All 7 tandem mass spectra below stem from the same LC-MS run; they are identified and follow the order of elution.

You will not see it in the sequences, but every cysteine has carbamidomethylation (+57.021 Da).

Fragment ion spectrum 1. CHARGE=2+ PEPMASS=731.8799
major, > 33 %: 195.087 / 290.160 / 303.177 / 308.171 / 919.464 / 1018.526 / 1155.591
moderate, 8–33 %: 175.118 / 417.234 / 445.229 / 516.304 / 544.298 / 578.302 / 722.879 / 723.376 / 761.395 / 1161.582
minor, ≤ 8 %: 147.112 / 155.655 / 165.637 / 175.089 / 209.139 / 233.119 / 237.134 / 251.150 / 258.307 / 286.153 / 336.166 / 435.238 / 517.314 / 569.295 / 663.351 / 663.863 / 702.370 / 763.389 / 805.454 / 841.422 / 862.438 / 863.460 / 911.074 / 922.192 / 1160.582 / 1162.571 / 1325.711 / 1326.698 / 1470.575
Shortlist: {"HGIHVGTPVFDGAR": "high, 99%"}
Cleavages seen: 9 of 13; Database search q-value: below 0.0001
Annotation:
919.464 y9
303.177 y3
1018.526 y10
308.171 b3
195.087 b2
1155.591 y11
290.160 b3-H2O
761.395 y7
445.229 b4
544.298 b5
516.304 a5
723.376 p-NH3++
722.879 p-H2O++
578.302 y11++
175.118 y1
417.234 a4
1160.582 b11
862.438 y8
663.351 y13++
237.134 int. HV
702.370 b7
1325.711 y13
209.139 int. HV-CO
251.150 int. IH
569.295 y11-H2O++
286.153 y3-NH3

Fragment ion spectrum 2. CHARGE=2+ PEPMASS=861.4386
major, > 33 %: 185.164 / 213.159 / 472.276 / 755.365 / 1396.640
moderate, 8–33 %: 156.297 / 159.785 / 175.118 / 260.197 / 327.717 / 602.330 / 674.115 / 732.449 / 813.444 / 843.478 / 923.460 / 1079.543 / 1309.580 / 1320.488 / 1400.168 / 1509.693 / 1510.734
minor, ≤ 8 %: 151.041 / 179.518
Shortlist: {"IVISDDGVQDAHPDLK": "fairly high, 90%"}
Cleavages seen: 7 of 15; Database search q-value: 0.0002
Annotation:
213.159 b2
472.276 y4
185.164 a2
1396.640 y13
755.365 y14++
923.460 y8
260.197 y2
1309.580 y12
1079.543 y10
1509.693 y14

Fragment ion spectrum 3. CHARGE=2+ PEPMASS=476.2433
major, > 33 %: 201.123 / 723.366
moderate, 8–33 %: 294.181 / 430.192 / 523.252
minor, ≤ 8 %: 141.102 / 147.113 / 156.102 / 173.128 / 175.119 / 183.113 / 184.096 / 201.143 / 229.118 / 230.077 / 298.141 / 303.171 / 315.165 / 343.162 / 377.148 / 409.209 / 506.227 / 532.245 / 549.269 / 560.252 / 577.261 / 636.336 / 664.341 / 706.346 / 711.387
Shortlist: {"DISLNDFK": "high, 99%"}
Cleavages seen: 6 of 7; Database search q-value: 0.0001
Annotation:
201.123 a2
723.366 y6
294.181 y2
523.252 y4
430.192 int. SLND
229.118 b2
409.209 y3
636.336 y5
230.077 int. ND
147.113 y1
706.346 y6-NH3
506.227 y4-NH3
377.148 int. NDF
298.141 b3-H2O
343.162 int. LND
315.165 int. SLN

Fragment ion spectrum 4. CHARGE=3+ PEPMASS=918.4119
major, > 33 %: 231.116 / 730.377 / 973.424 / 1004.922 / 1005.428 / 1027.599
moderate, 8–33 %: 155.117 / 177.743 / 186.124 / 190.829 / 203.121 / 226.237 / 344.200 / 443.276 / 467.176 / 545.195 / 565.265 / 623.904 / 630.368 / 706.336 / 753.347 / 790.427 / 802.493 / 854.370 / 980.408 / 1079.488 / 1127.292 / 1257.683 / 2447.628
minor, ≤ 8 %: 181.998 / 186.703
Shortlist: {"VMLVSTNPGFNDM[Oxidation]HDSFDPISEER": "fairly high, 90%"}
Cleavages seen: 6 of 23; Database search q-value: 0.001
Annotation:
730.377 y6
231.116 b2
1005.428 y17++ M+1
1004.922 y17++
203.121 a2
344.200 b3
1079.488 y9
443.276 b4

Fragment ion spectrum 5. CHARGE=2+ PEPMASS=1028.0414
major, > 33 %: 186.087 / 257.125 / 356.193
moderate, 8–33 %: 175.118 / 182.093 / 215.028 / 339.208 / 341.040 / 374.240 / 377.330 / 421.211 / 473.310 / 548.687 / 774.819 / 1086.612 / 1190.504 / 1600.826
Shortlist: {"GQAVVNGDEVSAENIVVNLK": "fairly high, 90%"}
Cleavages seen: 7 of 19; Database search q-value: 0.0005
Annotation:
257.125 b3
186.087 b2
356.193 b4
1086.612 y10
1600.826 y15
473.310 y4
374.240 y3

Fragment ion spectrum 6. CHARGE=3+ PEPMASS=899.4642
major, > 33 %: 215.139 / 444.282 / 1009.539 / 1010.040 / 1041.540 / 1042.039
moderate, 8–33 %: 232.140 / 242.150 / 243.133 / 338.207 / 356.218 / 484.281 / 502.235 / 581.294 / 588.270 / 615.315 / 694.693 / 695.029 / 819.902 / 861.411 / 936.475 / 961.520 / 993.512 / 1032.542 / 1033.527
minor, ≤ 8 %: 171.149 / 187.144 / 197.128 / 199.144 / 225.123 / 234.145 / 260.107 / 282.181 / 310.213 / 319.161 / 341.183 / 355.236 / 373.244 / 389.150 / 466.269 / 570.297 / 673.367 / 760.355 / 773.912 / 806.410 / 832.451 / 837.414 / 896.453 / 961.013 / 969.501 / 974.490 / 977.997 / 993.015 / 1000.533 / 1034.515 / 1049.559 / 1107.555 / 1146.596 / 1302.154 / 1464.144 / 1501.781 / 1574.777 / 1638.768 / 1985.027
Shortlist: {"EIIQMPPGTVEAGQVIHTM[Oxidation]GFPLSK": "fairly high, 90%"}
Cleavages seen: 11 of 24; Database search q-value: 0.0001
Annotation:
1042.039 y20++ M+1
1041.540 y20++
1010.040 y20-CH4SO++ M+1
1009.539 y20-CH4SO++
444.282 y4
215.139 a2
243.133 b2
1033.527 y9
484.281 b4
356.218 b3
993.512 y19++ M+1
338.207 b3-H2O
1032.542 y20-H2O++
615.315 b5
961.520 y19-CH4SO++ M+1
581.294 int. PPGTVE
993.015 y19++
234.145 y2
466.269 b4-H2O
225.123 b2-H2O
896.453 y8
961.013 y19-CH4SO++
832.451 y8-CH4SO
355.236 int. IIQ
1985.027 y19
1501.781 y14
1146.596 y10

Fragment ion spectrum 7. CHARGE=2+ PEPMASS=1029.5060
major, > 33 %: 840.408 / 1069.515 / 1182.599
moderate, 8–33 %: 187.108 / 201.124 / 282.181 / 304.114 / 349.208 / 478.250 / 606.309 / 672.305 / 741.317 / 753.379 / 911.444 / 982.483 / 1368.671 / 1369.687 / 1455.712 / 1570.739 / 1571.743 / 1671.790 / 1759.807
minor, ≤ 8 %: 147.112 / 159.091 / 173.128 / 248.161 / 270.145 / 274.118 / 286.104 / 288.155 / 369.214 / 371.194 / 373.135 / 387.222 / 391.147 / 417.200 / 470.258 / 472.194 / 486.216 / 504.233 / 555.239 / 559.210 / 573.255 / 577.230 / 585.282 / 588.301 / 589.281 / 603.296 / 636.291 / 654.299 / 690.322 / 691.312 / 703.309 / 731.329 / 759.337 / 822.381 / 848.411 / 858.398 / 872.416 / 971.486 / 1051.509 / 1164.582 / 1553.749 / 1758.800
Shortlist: {"VSLSTDSWISAASFQETTK": "high, 99%"}
Cleavages seen: 17 of 18; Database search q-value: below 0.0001
Annotation:
1069.515 y10
1182.599 y11
840.408 y7
911.444 y8
982.483 y9
1368.671 y12
1455.712 y13
282.181 b3-H2O
478.250 y4
753.379 y6
606.309 y5
349.208 y3
1571.743 y14 M+1
1570.739 y14
1671.790 y15
1759.807 y16 M+1
201.124 int. SL
187.108 b2
304.114 int. STD
1051.509 y10-H2O
589.281 y5-NH3
858.398 b8-H2O
1758.800 y16
369.214 b4-H2O
690.322 b7
270.145 int. SLS-H2O
248.161 y2
391.147 int. STDS
387.222 b4
173.128 int. SL-CO
588.301 y5-H2O
159.091 imm W
286.104 int. STD-H2O
417.200 int. LSTD
971.486 b9-H2O
274.118 int. SW
288.155 int. SLS
585.282 b6-H2O
1164.582 y11-H2O
147.112 y1
470.258 b5-H2O
603.296 b6

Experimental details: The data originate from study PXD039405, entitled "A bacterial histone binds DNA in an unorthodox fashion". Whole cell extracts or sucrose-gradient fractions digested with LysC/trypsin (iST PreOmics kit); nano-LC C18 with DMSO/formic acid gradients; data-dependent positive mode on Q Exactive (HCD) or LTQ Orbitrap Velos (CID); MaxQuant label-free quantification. Protease for the digest: trypsin. Fragmentation used: HCD.